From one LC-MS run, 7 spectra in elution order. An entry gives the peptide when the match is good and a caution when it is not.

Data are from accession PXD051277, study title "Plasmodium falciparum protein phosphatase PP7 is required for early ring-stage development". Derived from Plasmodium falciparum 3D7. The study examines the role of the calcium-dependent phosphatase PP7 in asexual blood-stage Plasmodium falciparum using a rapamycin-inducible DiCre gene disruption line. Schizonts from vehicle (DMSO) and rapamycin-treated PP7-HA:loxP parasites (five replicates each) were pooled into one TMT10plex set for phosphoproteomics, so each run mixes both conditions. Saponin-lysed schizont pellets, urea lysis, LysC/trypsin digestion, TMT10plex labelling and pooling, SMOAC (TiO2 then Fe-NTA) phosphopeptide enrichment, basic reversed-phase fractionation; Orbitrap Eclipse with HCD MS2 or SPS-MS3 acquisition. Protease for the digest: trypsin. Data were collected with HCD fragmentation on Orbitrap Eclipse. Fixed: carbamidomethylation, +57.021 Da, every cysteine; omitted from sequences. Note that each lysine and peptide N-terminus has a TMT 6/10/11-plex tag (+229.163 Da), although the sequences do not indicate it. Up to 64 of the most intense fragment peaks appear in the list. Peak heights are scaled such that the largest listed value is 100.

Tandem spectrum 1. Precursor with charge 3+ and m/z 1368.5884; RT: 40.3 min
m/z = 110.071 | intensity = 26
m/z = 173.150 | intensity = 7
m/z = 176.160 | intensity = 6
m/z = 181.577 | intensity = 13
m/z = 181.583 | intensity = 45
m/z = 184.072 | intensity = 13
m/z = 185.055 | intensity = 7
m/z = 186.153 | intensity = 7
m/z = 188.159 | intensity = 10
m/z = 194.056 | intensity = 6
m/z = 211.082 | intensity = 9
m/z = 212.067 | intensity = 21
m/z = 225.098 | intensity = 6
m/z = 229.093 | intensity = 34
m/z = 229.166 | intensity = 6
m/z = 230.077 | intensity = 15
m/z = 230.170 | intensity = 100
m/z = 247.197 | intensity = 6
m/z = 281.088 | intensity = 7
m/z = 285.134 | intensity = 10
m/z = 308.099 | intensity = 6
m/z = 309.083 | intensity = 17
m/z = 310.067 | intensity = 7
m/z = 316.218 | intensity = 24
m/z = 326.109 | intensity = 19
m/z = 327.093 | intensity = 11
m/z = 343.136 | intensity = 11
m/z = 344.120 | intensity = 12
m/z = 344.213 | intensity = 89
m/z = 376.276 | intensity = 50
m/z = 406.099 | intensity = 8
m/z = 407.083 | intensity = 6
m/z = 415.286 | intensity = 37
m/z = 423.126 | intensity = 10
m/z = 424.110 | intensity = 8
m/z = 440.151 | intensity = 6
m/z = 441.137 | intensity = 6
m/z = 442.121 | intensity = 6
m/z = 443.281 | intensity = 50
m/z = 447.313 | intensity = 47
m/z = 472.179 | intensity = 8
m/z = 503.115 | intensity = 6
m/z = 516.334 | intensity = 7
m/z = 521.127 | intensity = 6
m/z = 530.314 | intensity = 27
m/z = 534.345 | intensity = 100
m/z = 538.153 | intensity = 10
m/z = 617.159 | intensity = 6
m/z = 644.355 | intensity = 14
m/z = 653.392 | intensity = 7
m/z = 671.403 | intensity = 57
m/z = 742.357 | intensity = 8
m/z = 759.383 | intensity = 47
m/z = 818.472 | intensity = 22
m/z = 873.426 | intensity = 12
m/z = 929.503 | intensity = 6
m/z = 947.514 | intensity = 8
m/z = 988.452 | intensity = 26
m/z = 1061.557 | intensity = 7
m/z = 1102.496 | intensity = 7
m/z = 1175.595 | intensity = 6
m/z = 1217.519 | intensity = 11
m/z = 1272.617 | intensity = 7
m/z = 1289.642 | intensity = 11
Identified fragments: 376.28 -> y1 +K, 447.31 -> y2 +A, 534.35 -> y3 +S, 671.40 -> y4 +H, 818.47 -> y5 +F, 947.51 -> y6 +E, 1061.56 -> y7 +N, 1175.60 -> y8 +N, 1289.64 -> y9 +N, 344.21 -> b1 +N, 443.28 -> b2 +V, 530.31 -> b3 +S, 644.36 -> b4 +N, 759.38 -> b5 +D, 873.43 -> b6 +N, 988.45 -> b7 +D, 1102.50 -> b8 +N, 1217.52 -> b9 +D, 516.33 -> y3-H2O, 653.39 -> y4-H2O, 929.50 -> y6-H2O, 1272.62 -> y9-NH3, 742.36 -> b5-NH3, 316.22 -> a1, 415.29 -> a2, 225.10 -> int. HS, 229.09 -> int. NN, 230.08 -> int. ND, 285.13 -> int. FH, 343.14 -> int. NNN, 344.12 -> int. NDN, 472.18 -> int. NNNE, 110.07 -> imm(H), 230.17 -> intact tag
Peptide: NVSNDNDNDNDNNNNDNNNNNNINNNEFHSAK
ID confidence: 99%
Mods: only the fixed ones | Theoretical neutral mass: 4102.7624 Da | Backbone bonds with an ion: 18 of 31 | Protein: CDP-diacylglycerol--glycerol-3-phosphate 3-phosphatidyltransferase (PF3D7_0820200, Q8IB37)

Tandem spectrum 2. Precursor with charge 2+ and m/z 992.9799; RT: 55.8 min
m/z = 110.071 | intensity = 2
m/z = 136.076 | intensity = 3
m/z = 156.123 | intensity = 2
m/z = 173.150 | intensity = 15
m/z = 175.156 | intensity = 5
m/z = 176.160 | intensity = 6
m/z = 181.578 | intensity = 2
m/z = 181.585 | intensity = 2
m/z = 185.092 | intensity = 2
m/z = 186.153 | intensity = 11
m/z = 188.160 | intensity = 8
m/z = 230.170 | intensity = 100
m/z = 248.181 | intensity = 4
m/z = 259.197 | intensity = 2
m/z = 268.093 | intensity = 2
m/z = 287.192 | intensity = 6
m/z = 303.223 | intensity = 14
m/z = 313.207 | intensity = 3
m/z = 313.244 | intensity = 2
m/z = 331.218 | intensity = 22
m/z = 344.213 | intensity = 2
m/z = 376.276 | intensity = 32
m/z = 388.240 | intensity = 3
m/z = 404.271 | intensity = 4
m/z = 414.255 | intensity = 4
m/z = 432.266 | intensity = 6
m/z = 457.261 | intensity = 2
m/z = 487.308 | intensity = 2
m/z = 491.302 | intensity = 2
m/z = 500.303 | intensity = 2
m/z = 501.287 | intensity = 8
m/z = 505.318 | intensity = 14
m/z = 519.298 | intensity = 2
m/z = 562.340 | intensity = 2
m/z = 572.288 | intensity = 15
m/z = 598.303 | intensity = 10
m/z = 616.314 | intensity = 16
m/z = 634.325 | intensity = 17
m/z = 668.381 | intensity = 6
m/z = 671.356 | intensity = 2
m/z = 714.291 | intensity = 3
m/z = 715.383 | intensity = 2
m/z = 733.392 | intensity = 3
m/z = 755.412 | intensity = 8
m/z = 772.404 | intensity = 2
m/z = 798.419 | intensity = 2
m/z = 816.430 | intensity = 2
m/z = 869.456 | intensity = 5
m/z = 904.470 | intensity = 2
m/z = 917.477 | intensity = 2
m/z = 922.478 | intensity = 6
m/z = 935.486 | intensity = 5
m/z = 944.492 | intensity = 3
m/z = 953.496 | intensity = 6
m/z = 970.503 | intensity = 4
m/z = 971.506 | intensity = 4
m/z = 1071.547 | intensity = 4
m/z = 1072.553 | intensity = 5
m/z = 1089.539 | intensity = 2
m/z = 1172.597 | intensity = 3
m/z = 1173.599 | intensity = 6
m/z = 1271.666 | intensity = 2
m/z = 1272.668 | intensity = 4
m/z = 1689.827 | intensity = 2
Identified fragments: 376.28 -> y1 +K, 505.32 -> y2 +E, 668.38 -> y3 +Y, 755.41 -> y4 +S, 869.46 -> y5 +N, 970.50 -> y6 +T, 1071.55 -> y7 +T, 1172.60 -> y8 +T, 1271.67 -> y9 +V, 331.22 -> b1 +T, 432.27 -> b2 +T, 714.29 -> b4 +S[Phospho]D, 487.31 -> y2-H2O, 414.26 -> b2-H2O, 501.29 -> b3-H3PO4, 616.31 -> b4-H3PO4, 715.38 -> b5-H3PO4, 816.43 -> b6-H3PO4, 917.48 -> b7-H3PO4, 303.22 -> a1, 404.27 -> a2, 136.08 -> imm(Y), 230.17 -> intact tag, 971.51 -> y6 isotope, 1072.55 -> y7 isotope
Peptide: TTS[Phospho]DVTTTNSYEK
ID confidence: 65%
Alternatives: TTSDVT[Phospho]TTNSYEK (35%)
Protein: Chromodomain-helicase-DNA-binding protein 1 homolog, putative (PF3D7_1023900, Q8IJG6)

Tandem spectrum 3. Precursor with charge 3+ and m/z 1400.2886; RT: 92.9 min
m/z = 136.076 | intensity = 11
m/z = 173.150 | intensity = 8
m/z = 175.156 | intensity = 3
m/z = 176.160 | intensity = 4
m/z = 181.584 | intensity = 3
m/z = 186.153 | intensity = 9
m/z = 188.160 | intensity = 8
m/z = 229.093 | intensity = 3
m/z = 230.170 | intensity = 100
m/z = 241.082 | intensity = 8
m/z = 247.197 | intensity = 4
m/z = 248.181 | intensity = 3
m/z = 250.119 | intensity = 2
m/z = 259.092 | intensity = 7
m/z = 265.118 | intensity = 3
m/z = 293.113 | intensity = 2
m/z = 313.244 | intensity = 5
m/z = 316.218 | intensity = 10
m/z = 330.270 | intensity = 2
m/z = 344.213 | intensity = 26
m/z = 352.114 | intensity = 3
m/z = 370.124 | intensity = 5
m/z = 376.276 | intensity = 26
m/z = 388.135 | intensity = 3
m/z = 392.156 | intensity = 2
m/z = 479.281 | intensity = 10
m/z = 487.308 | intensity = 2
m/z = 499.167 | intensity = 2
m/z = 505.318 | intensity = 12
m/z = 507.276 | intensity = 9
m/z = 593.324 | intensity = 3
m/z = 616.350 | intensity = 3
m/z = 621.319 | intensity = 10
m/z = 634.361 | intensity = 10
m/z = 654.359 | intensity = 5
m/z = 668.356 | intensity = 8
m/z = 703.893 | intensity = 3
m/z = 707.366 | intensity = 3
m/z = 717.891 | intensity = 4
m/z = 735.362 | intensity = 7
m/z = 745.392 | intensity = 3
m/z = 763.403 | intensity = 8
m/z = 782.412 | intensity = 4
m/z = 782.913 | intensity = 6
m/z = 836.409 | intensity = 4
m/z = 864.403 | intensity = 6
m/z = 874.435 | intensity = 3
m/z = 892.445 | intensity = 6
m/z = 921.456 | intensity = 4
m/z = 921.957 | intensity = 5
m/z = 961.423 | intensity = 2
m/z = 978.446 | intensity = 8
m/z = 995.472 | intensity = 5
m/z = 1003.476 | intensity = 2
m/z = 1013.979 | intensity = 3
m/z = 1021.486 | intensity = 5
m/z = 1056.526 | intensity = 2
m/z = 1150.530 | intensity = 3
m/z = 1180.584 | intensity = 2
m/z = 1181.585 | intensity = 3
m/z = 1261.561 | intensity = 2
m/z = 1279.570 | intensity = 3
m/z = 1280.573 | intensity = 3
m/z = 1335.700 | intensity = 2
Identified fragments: 376.28 -> y1 +K, 505.32 -> y2 +E, 634.36 -> y3 +E, 763.40 -> y4 +E, 892.45 -> y5 +E, 1021.49 -> y6 +E, 1150.53 -> y7 +E, 1279.57 -> y8 +E, 344.21 -> b1 +N, 507.28 -> b2 +Y, 621.32 -> b3 +N, 735.36 -> b4 +N, 864.40 -> b5 +E, 978.45 -> b6 +N, 1335.70 -> b7 +K, 668.36 -> b7++, 717.89 -> b8++ +V, 782.41 -> b9++ +E, 921.46 -> b11++ +YD, 487.31 -> y2-H2O, 616.35 -> y3-H2O, 745.39 -> y4-H2O, 874.44 -> y5-H2O, 1003.48 -> y6-H2O, 1261.56 -> y8-H2O, 961.42 -> b6-NH3, 316.22 -> a1, 479.28 -> a2, 593.32 -> a3, 707.37 -> a4, 836.41 -> a5, 229.09 -> int. NN, 241.08 -> int. EE-H2O, 259.09 -> int. EE, 265.12 -> int. EY-CO, 293.11 -> int. EY, 370.12 -> int. EEE-H2O, 388.14 -> int. EEE, 392.16 -> int. YNN, 136.08 -> imm(Y), 230.17 -> intact tag, 782.91 -> b9++ isotope, 921.96 -> b11++ isotope, 1280.57 -> y8 isotope
Peptide: NYNNENKVEYDDS[Phospho]LNNYYEEEEEEEEK
ID confidence: 40%
Alternatives: NYNNENKVEYDDSLNNY[Phospho]YEEEEEEEEK (35%); NYNNENKVEYDDSLNNYY[Phospho]EEEEEEEEK (25%)
Protein: Uncharacterized protein (PF3D7_0813100, Q8IAW6)

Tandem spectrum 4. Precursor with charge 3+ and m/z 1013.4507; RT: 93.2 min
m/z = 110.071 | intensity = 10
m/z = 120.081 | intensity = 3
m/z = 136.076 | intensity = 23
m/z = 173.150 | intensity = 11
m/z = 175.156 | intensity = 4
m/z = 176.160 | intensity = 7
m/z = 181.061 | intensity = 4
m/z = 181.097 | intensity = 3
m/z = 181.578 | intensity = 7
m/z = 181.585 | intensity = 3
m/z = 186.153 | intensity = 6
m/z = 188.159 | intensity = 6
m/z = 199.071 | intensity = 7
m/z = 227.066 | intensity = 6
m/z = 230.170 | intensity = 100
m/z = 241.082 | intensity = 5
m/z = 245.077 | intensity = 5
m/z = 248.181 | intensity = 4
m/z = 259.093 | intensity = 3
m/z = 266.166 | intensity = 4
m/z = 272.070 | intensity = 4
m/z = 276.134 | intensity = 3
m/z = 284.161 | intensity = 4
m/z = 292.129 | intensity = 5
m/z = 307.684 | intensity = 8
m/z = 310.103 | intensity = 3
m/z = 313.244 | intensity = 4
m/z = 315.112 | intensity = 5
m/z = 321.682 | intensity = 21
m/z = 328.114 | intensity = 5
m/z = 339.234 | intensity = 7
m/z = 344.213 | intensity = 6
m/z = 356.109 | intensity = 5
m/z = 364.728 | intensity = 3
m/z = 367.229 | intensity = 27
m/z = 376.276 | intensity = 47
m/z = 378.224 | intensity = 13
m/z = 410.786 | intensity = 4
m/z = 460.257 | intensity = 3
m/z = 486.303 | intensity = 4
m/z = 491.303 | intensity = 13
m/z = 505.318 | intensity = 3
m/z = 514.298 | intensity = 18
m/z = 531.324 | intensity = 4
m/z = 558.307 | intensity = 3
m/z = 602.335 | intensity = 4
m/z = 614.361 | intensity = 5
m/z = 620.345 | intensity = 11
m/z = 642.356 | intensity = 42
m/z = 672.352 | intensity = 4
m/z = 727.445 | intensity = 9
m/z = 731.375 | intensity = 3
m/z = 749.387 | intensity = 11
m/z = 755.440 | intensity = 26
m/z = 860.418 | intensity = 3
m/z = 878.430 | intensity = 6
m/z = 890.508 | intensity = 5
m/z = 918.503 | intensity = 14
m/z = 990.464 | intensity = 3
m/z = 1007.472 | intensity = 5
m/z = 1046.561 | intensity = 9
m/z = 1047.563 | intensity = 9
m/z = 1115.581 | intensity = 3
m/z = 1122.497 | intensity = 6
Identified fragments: 376.28 -> y1 +K, 491.30 -> y2 +D, 620.35 -> y3 +E, 749.39 -> y4 +E, 878.43 -> y5 +E, 1007.47 -> y6 +E, 1122.50 -> y7 +D, 367.23 -> b1 +H, 514.30 -> b2 +F, 642.36 -> b3 +Q, 321.68 -> b3++, 755.44 -> b4 +L, 378.22 -> b4++, 918.50 -> b5 +Y, 1046.56 -> b6 +Q, 602.34 -> y3-H2O, 731.38 -> y4-H2O, 860.42 -> y5-H2O, 339.23 -> a1, 486.30 -> a2, 614.36 -> a3, 727.45 -> a4, 890.51 -> a5, 227.07 -> int. ED-H2O, 241.08 -> int. EE-H2O, 245.08 -> int. ED, 259.09 -> int. EE, 276.13 -> int. FQ, 292.13 -> int. YQ, 110.07 -> imm(H), 120.08 -> imm(F), 136.08 -> imm(Y), 230.17 -> intact tag, 1047.56 -> b6 isotope
Peptide: HFQLYQCATLS[Phospho]EEDEEEEDK
ID confidence: 60%
Alternatives: HFQLYQCAT[Phospho]LSEEDEEEEDK (35%)
Protein: Oxysterol-binding protein, putative (PF3D7_1131800, Q8II47)

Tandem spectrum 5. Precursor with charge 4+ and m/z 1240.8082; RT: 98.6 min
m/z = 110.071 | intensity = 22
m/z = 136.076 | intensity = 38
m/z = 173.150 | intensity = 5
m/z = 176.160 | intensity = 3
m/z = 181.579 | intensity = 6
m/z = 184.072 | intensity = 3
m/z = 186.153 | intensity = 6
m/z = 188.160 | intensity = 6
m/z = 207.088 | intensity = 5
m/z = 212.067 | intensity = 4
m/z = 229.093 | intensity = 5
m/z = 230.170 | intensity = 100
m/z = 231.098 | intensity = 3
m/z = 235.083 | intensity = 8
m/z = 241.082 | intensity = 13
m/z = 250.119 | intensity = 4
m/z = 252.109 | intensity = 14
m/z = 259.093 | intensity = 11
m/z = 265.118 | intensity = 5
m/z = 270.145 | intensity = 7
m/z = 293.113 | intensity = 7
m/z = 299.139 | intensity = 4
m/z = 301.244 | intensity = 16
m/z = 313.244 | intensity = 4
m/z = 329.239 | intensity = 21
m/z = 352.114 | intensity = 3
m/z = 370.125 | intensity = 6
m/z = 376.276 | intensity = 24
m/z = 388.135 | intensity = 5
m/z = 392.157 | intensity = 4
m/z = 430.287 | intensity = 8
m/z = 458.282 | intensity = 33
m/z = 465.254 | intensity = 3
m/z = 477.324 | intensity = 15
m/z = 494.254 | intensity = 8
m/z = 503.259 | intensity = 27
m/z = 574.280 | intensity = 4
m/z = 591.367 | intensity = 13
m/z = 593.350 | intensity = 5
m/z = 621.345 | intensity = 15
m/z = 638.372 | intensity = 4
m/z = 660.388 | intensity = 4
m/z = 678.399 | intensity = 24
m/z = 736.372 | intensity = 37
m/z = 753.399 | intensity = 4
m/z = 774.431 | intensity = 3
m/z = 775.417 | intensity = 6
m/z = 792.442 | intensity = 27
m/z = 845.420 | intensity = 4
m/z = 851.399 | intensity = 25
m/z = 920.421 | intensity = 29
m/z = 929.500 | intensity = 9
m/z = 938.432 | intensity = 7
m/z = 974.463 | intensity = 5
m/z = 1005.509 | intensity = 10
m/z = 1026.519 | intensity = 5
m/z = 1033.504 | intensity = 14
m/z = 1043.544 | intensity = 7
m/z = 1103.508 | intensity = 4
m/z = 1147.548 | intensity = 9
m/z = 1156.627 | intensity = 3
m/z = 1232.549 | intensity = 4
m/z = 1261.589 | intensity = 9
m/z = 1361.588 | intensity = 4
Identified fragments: 376.28 -> y1 +K, 477.32 -> y2 +T, 591.37 -> y3 +N, 678.40 -> y4 +S, 792.44 -> y5 +N, 929.50 -> y6 +H, 465.25 -> y6++, 1043.54 -> y7 +N, 1156.63 -> y8 +I, 329.24 -> b1 +V, 458.28 -> b2 +E, 621.35 -> b3 +Y, 736.37 -> b4 +D, 851.40 -> b5 +D, 660.39 -> y4-H2O, 774.43 -> y5-H2O, 775.42 -> y5-NH3, 1026.52 -> y7-NH3, 920.42 -> b6-H3PO4, 1033.50 -> b7-H3PO4, 1147.55 -> b8-H3PO4, 1261.59 -> b9-H3PO4, 301.24 -> a1, 430.29 -> a2, 593.35 -> a3, 229.09 -> int. NN, 231.10 -> int. EE-CO, 241.08 -> int. EE-H2O, 252.11 -> int. NH, 259.09 -> int. EE, 265.12 -> int. EY-CO, 293.11 -> int. EY, 370.13 -> int. EEE-H2O, 388.14 -> int. EEE, 392.16 -> int. NNY, 110.07 -> imm(H), 136.08 -> imm(Y), 230.17 -> intact tag
Peptide: VEYDDS[Phospho]LNNYYEEEEEEEEKDNEEEIINHNSNTK
ID confidence: 99%
Mods: phosphorylation on S6 | Theoretical neutral mass: 4959.1864 Da | Backbone bonds with an ion: 13 of 33 | Protein: Uncharacterized protein (PF3D7_0813100, Q8IAW6)

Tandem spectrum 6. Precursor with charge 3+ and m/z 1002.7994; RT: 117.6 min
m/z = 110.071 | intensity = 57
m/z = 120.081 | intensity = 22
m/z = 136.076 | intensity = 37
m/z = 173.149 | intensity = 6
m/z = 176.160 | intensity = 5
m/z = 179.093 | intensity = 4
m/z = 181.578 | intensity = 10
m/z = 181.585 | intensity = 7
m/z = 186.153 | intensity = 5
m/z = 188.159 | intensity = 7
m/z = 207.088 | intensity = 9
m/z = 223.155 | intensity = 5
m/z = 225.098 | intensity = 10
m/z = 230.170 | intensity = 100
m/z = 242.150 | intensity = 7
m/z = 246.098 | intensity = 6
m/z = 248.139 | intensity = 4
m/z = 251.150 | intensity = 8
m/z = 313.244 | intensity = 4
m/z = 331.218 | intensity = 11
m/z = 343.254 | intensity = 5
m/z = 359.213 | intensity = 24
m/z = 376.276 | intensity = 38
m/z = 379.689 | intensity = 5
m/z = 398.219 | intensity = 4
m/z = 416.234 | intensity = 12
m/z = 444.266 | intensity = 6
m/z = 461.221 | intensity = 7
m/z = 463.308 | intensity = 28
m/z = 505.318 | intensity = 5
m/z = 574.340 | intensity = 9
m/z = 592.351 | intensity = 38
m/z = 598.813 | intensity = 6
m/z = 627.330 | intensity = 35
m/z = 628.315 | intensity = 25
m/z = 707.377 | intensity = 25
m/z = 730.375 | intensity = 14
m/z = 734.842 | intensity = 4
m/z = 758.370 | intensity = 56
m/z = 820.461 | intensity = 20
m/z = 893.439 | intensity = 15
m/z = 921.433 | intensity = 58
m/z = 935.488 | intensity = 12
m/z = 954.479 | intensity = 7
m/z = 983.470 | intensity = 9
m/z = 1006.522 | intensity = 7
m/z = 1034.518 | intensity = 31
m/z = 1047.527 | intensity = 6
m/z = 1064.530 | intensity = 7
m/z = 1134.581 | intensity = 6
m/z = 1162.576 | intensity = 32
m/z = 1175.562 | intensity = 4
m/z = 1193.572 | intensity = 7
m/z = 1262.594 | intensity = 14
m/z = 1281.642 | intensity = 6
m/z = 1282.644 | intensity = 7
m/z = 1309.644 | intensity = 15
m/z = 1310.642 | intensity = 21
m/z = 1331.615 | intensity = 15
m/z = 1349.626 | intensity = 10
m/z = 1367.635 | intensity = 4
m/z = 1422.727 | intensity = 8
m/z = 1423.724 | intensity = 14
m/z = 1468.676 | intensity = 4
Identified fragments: 376.28 -> y1 +K, 463.31 -> y2 +S, 592.35 -> y3 +E, 707.38 -> y4 +D, 820.46 -> y5 +I, 935.49 -> y6 +D, 1064.53 -> y7 +E, 1193.57 -> y8 +E, 359.21 -> b1 +E, 416.23 -> b2 +G, 627.33 -> b4 +PN, 758.37 -> b5 +M, 921.43 -> b6 +Y, 1034.52 -> b7 +I, 1162.58 -> b8 +Q, 1309.64 -> b9 +F, 1422.73 -> b10 +L, 223.16 -> y2-H2O++, 574.34 -> y3-H2O, 1175.56 -> y8-H2O, 1262.59 -> y9-H3PO4, 1349.63 -> y10-H3PO4, 398.22 -> b2-H2O, 331.22 -> a1, 730.38 -> a5, 893.44 -> a6, 1006.52 -> a7, 1134.58 -> a8, 1281.64 -> a9, 207.09 -> int. HS-H2O, 225.10 -> int. HS, 242.15 -> int. IQ, 251.15 -> int. LH, 110.07 -> imm(H), 120.08 -> imm(F), 136.08 -> imm(Y), 230.17 -> intact tag, 1282.64 -> a9 isotope, 1310.64 -> b9 isotope
Peptide: EGPNMYIQFLHSS[Phospho]EEDIDESK
ID confidence: 90%
Alternatives: EGPNMYIQFLHS[Phospho]SEEDIDESK (5%)
Mods: phosphorylation on S13 | Theoretical neutral mass: 3005.3771 Da | Backbone bonds with an ion: 17 of 20 | Protein: DNA-directed RNA polymerase subunit (PF3D7_0318200, O77375)

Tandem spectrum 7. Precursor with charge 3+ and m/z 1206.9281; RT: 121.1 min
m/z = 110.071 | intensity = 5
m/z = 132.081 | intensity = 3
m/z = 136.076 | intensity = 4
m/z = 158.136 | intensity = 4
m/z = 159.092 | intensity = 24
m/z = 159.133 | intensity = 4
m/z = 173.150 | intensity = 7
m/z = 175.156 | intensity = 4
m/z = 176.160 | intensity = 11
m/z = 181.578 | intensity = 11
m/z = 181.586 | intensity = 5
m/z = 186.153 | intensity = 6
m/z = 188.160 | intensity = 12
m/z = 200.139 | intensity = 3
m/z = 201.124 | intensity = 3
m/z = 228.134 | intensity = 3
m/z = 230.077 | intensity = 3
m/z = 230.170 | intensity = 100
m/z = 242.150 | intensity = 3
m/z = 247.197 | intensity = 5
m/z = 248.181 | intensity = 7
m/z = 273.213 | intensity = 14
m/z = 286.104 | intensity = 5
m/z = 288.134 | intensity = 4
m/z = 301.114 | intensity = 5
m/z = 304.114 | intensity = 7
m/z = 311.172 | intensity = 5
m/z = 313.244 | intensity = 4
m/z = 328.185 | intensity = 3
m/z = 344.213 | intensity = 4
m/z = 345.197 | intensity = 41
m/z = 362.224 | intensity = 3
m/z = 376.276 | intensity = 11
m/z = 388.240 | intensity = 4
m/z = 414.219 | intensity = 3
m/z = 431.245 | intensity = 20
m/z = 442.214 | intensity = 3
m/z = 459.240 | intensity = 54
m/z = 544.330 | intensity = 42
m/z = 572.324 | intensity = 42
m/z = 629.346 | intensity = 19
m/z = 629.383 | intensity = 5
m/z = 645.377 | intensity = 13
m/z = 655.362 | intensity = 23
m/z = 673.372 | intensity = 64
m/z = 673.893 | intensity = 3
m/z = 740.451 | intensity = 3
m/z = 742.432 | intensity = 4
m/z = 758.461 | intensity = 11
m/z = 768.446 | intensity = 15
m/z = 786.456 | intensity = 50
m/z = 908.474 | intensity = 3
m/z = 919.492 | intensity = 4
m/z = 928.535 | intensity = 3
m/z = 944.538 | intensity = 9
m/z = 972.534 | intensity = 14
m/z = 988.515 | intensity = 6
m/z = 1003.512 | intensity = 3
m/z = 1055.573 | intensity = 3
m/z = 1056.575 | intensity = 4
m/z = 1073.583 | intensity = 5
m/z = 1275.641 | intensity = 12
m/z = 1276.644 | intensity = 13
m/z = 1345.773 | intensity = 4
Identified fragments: 919.49 -> y6, 345.20 -> b1 +D, 459.24 -> b2 +N, 572.32 -> b3 +L, 673.37 -> b4 +T, 786.46 -> b5 +L, 972.53 -> b6 +W, 1073.58 -> b7 +T, 1275.64 -> b9 +SD, 988.52 -> y7-H3PO4, 1345.77 -> y8-H3PO4, 442.21 -> b2-NH3, 655.36 -> b4-H2O, 768.45 -> b5-H2O, 1055.57 -> b7-H2O, 431.25 -> a2, 544.33 -> a3, 645.38 -> a4, 758.46 -> a5, 944.54 -> a6, 200.14 -> int. NL-CO, 228.13 -> int. NL, 242.15 -> int. LQ, 286.10 -> int. TSD-H2O, 288.13 -> int. WT, 301.11 -> int. QGD, 304.11 -> int. TSD, 159.09 -> imm(W), 230.17 -> intact tag, 1056.58 -> b7-H2O isotope, 1276.64 -> b9 isotope
Peptide: DNLTLWTSDLQGDQTEEKS[Phospho]KDEGLE
ID confidence: 85%
Alternatives: something unlisted (15%)
Mods: phosphorylation on S19 | Theoretical neutral mass: 3617.7594 Da | Backbone bonds with an ion: 9 of 24 | Protein: 14-3-3 protein I (14-3-3I, C0H4V6)